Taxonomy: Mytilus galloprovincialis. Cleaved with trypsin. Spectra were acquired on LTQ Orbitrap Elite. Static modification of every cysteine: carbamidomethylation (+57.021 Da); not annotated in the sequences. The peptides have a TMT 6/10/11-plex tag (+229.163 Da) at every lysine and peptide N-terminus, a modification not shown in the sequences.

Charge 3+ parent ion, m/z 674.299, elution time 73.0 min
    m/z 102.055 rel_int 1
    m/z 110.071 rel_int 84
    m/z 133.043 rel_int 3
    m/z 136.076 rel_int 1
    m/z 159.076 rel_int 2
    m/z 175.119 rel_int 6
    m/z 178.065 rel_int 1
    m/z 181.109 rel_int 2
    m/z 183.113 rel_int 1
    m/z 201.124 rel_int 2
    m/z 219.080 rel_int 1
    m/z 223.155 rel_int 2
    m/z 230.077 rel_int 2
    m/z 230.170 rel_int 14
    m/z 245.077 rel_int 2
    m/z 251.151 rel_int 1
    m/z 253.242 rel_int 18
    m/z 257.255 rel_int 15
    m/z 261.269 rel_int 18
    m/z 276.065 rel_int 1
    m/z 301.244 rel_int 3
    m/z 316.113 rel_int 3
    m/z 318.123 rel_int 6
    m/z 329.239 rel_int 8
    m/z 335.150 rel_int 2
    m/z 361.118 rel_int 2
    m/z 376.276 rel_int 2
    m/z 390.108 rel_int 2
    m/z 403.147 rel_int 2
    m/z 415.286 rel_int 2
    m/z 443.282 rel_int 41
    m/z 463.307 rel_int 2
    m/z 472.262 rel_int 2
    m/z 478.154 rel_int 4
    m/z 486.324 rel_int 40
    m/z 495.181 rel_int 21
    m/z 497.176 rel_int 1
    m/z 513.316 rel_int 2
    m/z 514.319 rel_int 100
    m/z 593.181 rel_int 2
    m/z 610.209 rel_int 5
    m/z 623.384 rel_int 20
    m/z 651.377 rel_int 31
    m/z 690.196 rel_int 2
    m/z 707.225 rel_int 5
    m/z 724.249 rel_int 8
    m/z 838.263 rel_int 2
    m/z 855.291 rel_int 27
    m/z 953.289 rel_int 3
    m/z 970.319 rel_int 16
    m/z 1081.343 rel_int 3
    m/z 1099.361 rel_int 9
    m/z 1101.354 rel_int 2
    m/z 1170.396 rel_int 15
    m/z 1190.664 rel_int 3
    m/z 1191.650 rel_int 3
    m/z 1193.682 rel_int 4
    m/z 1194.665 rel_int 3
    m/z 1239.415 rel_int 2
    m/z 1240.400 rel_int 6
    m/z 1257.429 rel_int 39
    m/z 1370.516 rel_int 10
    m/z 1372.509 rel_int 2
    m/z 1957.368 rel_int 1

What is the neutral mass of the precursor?
Subtract 1.00728 from the m/z and multiply the result by 3: 2019.875 Da.

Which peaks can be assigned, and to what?
y1 +R 175.119; y2 +C 335.150; y3 +C 495.181; y4 +D 610.209; y5 +N 724.249; y6 +M 855.291; y7 +D 970.319; y8 +E 1099.361; y9 +A 1170.396; y10 +S 1257.429; y11 +L 1370.516; b1 +V 329.239; b2 +N 443.282; b3 +A 514.319; b4 +H 651.377; y2-NH3 318.123; y3-NH3 478.154; y4-NH3 593.181; y5-NH3 707.225; y6-NH3 838.263; y7-NH3 953.289; y8-H2O 1081.343; y10-H2O 1239.415; y10-NH3 1240.400; a1 301.244; a2 415.286; a3 486.324; a4 623.384; SA internal 159.076; LS-H2O internal 183.113; LS internal 201.124; HL-CO internal 223.155; ND internal 230.077; ED internal 245.077; HL internal 251.151; DC internal 276.065; AED internal 316.113; DMN internal 361.118; NDC internal 390.108; SAED internal 403.147; immonium E 102.055; immonium H 110.071; immonium C(cam) 133.043; cleaved tag 230.170

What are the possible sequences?
VNAHLSAEDMNDCCR, almost certain, 99%